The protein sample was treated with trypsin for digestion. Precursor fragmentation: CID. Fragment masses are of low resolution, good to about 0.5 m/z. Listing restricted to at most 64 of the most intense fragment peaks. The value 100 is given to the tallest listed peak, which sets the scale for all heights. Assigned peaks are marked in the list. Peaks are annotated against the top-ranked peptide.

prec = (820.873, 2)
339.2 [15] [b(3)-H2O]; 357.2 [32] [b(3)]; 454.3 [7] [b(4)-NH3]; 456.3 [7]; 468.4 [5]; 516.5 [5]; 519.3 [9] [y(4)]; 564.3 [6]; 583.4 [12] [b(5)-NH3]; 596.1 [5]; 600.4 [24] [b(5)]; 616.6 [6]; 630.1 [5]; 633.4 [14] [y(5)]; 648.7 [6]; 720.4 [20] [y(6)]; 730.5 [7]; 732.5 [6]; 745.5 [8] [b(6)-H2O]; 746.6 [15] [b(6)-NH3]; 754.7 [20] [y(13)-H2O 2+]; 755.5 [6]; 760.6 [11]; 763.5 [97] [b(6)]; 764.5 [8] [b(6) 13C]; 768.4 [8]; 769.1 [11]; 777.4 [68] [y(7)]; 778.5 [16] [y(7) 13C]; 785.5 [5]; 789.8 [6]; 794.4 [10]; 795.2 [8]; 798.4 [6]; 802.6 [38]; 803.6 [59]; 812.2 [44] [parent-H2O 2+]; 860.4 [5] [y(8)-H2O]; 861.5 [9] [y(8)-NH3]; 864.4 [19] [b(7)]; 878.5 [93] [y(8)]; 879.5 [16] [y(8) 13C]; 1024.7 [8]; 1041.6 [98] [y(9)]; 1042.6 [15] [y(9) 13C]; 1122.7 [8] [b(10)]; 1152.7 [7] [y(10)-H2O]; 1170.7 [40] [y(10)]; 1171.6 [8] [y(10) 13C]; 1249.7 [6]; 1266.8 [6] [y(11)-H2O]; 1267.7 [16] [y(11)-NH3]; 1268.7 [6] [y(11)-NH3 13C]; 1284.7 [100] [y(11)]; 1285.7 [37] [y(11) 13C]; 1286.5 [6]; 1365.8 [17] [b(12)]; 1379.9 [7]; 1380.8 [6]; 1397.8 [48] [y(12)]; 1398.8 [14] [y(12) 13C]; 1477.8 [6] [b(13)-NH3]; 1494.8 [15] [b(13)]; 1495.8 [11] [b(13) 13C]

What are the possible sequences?
DKINEYTGSNNEEK (0.99)

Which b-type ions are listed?
b3, b5, b6, b7, b10, b12 and b13.

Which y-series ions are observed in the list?
y4, y5, y6, y7, y8, y9, y10, y11 and y12.

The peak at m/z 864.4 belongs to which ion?
That's b(7) at m/z 864.4, in other words the first 7 residues (DKINEYT), charge 1+.